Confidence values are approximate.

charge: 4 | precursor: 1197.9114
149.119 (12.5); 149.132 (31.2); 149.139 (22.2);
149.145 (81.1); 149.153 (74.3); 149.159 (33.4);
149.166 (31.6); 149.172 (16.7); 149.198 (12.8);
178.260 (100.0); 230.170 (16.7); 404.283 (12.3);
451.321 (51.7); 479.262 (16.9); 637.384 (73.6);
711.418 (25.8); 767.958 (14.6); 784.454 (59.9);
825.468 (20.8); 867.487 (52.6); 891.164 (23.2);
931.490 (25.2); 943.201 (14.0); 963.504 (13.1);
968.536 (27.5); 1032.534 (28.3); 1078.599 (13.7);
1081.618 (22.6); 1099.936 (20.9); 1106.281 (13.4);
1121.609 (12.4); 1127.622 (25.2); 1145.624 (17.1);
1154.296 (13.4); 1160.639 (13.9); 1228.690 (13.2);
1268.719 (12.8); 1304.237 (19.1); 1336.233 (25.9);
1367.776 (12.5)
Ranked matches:
* (+304.21)-VNVK(+304.21)NEEIDEM(+15.99)IK(+304.21)EAPGPINFTVFLTM(+15.99)FGEK(+304.21): very likely
PTMs: a TMTpro tag on the N-terminus, a TMTpro tag on K4, oxidation on M11, a TMTpro tag on K13, oxidation on M27 and a TMTpro tag on K31 | Elemental formula: C192[13C]28H351N41[15N]8O63S2 | Calculated monoisotopic mass: 4787.5912 Da | Mass error: +5.3 ppm | Intensity explained: 49% | Bond coverage: 13 of 30 | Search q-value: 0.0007 | Neutral mass: 4787.616 Da | Residues whose order the peaks leave open: N2-E7, E10-M11, I12-E14, P16-F24, G29-E30
Fragment ions: 637.384: y3, 784.454: y4, 867.487: b14^3, 451.321: y1, 1032.534: y6, 968.536: y6-CH4SO, 1336.233: b15^2, 711.418: b7^2, 931.490: y5, 1127.622: y7-H2O, 891.164: b15^3, 1081.618: y7-CH4SO, 825.468: b9^2, 1145.624: y7, 479.262: internal PGPIN, 767.958: b8^2, 1228.690: y8-CH4SO, 963.504: b11^2, 404.283: b1

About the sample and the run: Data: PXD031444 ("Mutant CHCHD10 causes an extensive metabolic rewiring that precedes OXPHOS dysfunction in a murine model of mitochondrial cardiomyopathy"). Taxon: Mus musculus. Peptides were generated by digestion with trypsin. Peptides were fragmented with HCD and the spectra were recorded on Orbitrap Fusion Lumos.